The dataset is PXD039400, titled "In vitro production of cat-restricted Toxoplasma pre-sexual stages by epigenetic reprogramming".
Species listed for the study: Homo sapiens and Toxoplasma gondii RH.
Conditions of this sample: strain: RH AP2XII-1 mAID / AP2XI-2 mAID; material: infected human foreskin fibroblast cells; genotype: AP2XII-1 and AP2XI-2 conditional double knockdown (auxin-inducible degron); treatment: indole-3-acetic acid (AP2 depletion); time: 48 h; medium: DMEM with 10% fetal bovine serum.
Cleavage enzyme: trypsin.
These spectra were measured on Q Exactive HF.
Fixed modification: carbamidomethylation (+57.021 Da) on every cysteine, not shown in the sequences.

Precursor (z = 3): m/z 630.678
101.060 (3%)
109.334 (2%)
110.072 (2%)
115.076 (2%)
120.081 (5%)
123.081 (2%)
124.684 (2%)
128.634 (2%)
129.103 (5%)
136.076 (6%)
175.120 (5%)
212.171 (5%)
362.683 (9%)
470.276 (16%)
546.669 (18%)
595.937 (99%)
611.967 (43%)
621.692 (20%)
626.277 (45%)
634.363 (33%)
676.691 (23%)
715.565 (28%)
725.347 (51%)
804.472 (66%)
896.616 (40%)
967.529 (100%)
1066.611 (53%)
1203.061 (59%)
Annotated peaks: 175.120 -> y1+ +R, 634.363 -> y5+, 804.472 -> y7+ +GL, 967.529 -> y8+ +Y, 1066.611 -> y9+ +V, 626.277 -> b6+, 725.347 -> b7+ +V, 470.276 -> y4-NH3+, 120.081 -> F immonium, 136.076 -> Y immonium
Call: NPDIADVVVYGLFQALR, 90%
Mods: none | Monoisotopic mass: 1889.0047 Da | Share of listed intensity explained: 51% | Precursor neutral mass: 1889.012 Da | Stretches of unproven order: N1-D6, G11-L12, F13-L16